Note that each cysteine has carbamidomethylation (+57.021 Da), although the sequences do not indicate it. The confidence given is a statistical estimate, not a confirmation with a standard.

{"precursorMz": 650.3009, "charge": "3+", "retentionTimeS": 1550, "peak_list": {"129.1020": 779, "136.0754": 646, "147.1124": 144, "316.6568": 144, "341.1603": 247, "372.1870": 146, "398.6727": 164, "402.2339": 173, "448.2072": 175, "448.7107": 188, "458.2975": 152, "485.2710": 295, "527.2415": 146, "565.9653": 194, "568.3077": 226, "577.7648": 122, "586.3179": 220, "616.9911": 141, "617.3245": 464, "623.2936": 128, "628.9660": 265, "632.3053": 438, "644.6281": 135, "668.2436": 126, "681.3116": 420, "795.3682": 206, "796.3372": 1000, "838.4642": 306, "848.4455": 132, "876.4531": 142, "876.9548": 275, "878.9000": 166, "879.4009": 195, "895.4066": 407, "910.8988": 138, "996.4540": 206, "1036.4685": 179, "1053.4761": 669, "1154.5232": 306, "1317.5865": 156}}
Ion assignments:
y1+	147.11
y4+	681.31
y4++	341.16
y5+	796.34
y5++	398.67
y6+	895.41
y6++	448.21
y7+	996.45
y8+	1053.48
y8++	527.24
y9+	1154.52
y9++	577.76
y10+	1317.59
y15++	910.90
b4+	372.19
b5+	485.27
b6+	632.31
b6++	316.66
b7+	795.37
b8++	448.71
y1-H2O+	129.10
y15-CH4SO++	878.90
b6-CH4SO+	568.31
b10-H2O+	1036.47
prec-CH4SO+++	628.97
prec-NH3+++	644.63
imm. Y	136.08
y15-CH4SO++ 13C	879.40
Interpretation: KGADIM[Oxidation]YTGTVDCW[Dioxidation]RK
Reliability: 0.90
PTMs: oxidation on M6 and dioxidation on W14; Molecular formula: C82H129N23O28S2; Calculated monoisotopic mass: 1947.8819 Da; Cleavages seen: 11 of 15; Order not fixed by the main ion series: G2-D4, C13-R15

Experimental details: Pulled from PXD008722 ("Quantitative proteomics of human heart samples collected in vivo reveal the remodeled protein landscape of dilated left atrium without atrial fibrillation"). This sample is of Homo sapiens origin. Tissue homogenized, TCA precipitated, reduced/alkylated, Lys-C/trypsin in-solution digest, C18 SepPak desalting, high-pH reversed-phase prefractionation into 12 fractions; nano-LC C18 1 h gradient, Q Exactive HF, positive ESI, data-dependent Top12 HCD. Experimental condition: material: right atrium biopsy; clinical group: mitral valve regurgitation; fraction: 11. Peptides were generated by digestion with trypsin. Fragmentation used: HCD.